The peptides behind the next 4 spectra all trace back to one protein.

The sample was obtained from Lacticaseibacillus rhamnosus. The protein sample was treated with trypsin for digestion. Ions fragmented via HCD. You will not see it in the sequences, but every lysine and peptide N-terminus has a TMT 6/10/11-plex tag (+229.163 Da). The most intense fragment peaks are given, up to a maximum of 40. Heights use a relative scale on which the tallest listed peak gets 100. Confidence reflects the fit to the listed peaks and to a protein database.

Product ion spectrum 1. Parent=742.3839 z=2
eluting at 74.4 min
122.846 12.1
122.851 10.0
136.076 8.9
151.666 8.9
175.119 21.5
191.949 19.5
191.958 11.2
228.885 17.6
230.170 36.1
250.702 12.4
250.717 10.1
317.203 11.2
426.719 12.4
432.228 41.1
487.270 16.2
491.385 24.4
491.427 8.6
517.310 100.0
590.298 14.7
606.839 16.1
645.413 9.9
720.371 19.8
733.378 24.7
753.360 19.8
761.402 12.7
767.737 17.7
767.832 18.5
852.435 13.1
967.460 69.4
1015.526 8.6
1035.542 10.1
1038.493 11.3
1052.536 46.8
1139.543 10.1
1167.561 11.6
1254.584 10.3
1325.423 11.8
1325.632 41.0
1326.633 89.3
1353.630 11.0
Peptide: SDGTYVDATLGR
Probability correct: 0.99
Peaks accounted for:
y5	517.310
b7	967.460
y10	1052.536
b2	432.228
whole tag	230.170
p-18^2	733.378
y1	175.119
b5	753.360
b4	590.298
b6	852.435
y11	1167.561
b8	1038.493
b1	317.203
b9	1139.543
imm Y	136.076

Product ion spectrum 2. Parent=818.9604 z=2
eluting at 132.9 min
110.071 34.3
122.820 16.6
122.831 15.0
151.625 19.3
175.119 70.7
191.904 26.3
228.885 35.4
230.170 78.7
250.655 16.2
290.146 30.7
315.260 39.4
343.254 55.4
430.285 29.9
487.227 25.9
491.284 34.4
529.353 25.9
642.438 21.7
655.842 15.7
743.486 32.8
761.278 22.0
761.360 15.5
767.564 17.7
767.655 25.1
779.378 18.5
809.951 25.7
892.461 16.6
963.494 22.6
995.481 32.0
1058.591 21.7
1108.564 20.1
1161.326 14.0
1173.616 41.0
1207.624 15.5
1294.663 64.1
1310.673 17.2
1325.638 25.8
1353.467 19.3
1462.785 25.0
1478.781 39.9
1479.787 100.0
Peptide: ISVITFQSLEDR
Probability correct: 0.99
Peaks accounted for:
whole tag	230.170
y1	175.119
y11	1294.663
b1	343.254
a1	315.260
b5	743.486
y8	995.481
y2	290.146
b2	430.285
b3	529.353
p-18^2	809.951
b4	642.438
y9	1108.564
y10	1207.624
Probable second peptide in the scan: FSDEAIALAHNGNLTNAISLR, charge 3, m/z 819.44; its peaks: b5 779.378, b6 892.461, b7 963.494, y10 1058.591

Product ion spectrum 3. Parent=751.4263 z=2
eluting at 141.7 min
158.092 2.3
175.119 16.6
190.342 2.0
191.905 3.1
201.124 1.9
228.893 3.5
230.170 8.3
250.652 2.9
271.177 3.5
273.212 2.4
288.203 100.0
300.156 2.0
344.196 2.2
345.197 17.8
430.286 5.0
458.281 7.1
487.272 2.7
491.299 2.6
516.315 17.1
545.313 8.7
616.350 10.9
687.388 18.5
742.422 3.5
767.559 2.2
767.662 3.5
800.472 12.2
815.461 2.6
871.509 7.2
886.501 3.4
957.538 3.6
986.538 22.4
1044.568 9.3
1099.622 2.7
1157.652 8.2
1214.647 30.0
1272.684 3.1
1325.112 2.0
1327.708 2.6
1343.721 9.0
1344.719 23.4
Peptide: DLSAALADLDIR
Probability correct: 0.99
Peaks accounted for:
y2	288.203
b10	1214.647
b8	986.538
b5	687.388
b1	345.197
y4	516.315
y1	175.119
b6	800.472
b4	616.350
y10	1044.568
b3	545.313
whole tag	230.170
y11	1157.652
b7	871.509
b2	458.281
a2	430.286
y9	957.538
y2-17	271.177
p-18^2	742.422
y8	886.501
b9	1099.622
y7	815.461
y1-17	158.092
int(LAD)	300.156
int(LS)	201.124

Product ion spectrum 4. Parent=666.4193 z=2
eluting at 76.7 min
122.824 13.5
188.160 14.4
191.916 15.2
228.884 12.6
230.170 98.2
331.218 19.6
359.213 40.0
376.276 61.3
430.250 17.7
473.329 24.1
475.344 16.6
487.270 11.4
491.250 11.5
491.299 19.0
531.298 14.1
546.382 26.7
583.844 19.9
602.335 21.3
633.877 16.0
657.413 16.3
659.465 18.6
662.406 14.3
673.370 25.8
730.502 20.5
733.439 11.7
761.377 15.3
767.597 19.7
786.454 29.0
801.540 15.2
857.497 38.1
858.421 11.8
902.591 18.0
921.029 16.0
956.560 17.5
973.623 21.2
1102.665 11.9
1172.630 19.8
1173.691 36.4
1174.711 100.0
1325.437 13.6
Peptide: EATAALAVK
Probability correct: 0.99
Peaks accounted for:
whole tag	230.170
y1	376.276
b1	359.213
b7	857.497
b6	786.454
y3	546.382
b5	673.370
b4	602.335
y8	973.623
y5	730.502
a1	331.218
y4	659.465
y7	902.591
b2	430.250
b8	956.560
y2	475.344
p-18^2	657.413
y6	801.540
b3	531.298

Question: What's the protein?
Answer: Ribosomal RNA small subunit methyltransferase H (rsmH, A0AAX0K583).

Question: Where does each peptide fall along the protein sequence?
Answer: EATAALAVK (13-21), SDGTYVDATLGR (22-33), DLSAALADLDIR (82-93), ISVITFQSLEDR (238-249).

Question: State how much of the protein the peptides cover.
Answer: Residue count: 45 covered of 313 total (14%).